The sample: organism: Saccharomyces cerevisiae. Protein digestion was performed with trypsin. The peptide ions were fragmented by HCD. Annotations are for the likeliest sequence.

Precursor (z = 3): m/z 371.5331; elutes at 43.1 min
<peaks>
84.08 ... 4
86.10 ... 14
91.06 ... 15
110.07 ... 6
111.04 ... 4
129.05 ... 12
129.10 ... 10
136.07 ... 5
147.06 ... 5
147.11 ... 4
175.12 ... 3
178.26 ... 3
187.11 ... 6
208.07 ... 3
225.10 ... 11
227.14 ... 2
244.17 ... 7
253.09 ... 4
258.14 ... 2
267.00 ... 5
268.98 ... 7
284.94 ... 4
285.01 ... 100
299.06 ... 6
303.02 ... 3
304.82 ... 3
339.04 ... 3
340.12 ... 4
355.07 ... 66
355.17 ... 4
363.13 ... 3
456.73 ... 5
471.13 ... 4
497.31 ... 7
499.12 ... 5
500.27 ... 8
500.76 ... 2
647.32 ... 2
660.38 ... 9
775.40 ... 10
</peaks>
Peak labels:
mz,ion
147.11,y1
244.17,y2
497.31,y4
660.38,y5
775.40,y6
456.73,y7^2
304.82,y7^3
129.10,y1-H2O
227.14,y2-NH3
84.08,imm(K-NH3)
86.10,imm(L/I)
110.07,imm(H)
136.07,imm(Y)
Possible peptides:
- ISHDYPRPK (prob. 99%)
Elemental formula: C50H77N15O14; Precursor mass error: +0.0 ppm; Matched intensity: 23%; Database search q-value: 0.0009; Neutral mass: 1111.577 Da